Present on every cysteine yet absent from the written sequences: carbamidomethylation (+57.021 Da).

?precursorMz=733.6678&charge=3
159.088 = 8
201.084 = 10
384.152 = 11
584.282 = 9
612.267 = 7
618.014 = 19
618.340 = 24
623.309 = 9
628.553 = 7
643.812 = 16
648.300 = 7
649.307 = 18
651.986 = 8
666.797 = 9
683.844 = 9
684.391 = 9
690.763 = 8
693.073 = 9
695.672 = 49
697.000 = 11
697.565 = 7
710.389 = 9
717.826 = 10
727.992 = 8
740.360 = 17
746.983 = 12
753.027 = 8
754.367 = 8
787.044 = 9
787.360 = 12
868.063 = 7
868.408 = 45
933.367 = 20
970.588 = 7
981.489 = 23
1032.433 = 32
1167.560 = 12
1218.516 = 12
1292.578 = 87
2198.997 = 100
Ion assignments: y6 at 754.37, y7 +N at 868.41, y8 +L at 981.49, y9 +W at 1167.56, y9++ at 584.28, b8 at 933.37, b9 +V at 1032.43, b10 +W at 1218.52, parent-NH3+++ at 727.99, parent at 2199.00
Plausible peptides: {"TSDEHEAYVWLNYDESLK": 0.90}
Error: +0.5 ppm
Cleavages seen: 5 of 17
Protein match: Bis(5'-nucleosyl)-tetraphosphatase [asymmetrical] (CPM_0431, A0A1N5T5B8)
Observed mass: 2197.982 Da

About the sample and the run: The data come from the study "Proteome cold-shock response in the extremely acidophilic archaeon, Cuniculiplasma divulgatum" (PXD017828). Species: Cuniculiplasma divulgatum. Recorded for this sample: strain: S5 (JCM 30642T); material: cells; medium: modified DSMZ medium 88. enzyme=trypsin.